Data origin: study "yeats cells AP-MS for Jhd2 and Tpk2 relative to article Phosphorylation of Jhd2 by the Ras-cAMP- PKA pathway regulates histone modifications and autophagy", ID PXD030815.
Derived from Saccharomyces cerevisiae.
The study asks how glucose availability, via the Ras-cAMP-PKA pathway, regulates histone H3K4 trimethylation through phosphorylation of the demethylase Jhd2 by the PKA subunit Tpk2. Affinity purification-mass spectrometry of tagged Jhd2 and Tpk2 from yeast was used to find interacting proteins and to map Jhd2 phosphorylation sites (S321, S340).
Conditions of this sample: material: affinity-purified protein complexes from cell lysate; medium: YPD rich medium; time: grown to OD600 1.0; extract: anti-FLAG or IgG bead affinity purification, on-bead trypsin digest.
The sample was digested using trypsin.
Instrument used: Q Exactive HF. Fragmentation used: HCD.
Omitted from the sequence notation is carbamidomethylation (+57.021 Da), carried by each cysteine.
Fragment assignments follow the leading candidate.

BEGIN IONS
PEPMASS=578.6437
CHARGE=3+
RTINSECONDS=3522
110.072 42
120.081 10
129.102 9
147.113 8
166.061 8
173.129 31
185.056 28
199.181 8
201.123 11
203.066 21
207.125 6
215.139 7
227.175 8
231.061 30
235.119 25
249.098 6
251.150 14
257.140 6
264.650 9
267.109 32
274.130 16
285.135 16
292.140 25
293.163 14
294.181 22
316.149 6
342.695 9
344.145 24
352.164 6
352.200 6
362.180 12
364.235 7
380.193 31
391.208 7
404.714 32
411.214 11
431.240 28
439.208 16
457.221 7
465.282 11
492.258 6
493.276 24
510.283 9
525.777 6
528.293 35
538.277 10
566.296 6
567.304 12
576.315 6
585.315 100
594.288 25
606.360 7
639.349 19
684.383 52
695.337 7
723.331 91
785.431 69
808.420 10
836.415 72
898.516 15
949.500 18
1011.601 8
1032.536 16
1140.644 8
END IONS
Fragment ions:
147.113 → y1+ +K
294.181 → y2+ +F
431.240 → y3+ +H
528.293 → y4+ +P
264.650 → y4++
585.315 → y5+ +G
293.163 → y5++
684.383 → y6+ +V
342.695 → y6++
785.431 → y7+ +T
898.516 → y8+ +I
1011.601 → y9+ +I
1140.644 → y10+ +E
639.349 → y11++ +H
231.061 → b2+ +DD
344.145 → b3+ +L
594.288 → b5+ +IH
723.331 → b6+ +E
836.415 → b7+ +I
949.500 → b8+ +I
525.777 → b9++ +T
129.102 → y1-H2O+
510.283 → y4-H2O+
1032.536 → b9-H2O+
203.066 → a2+
316.149 → a3+
566.296 → a5+
695.337 → a6+
808.420 → a7+
173.129 → internal-TV-CO
199.181 → internal-LI-CO
201.123 → internal-TV
207.125 → internal-PH-CO
215.139 → internal-IT
227.175 → internal-LI
235.119 → internal-PH
249.098 → internal-HE-H2O
251.150 → internal-IH
257.140 → internal-HF-CO
267.109 → internal-HE
285.135 → internal-HF
292.140 → internal-GPH
362.180 → internal-IHE-H2O
364.235 → internal-LIH
380.193 → internal-IHE
391.208 → internal-VGPH
439.208 → internal-GPHF
493.276 → internal-LIHE
110.072 → imm H
120.081 → imm F
Ranked matches:
1. DDLIHEIITVGPHFK, probability 0.99
Matched intensity: 87%
Backbone bonds with an ion: 13 of 14
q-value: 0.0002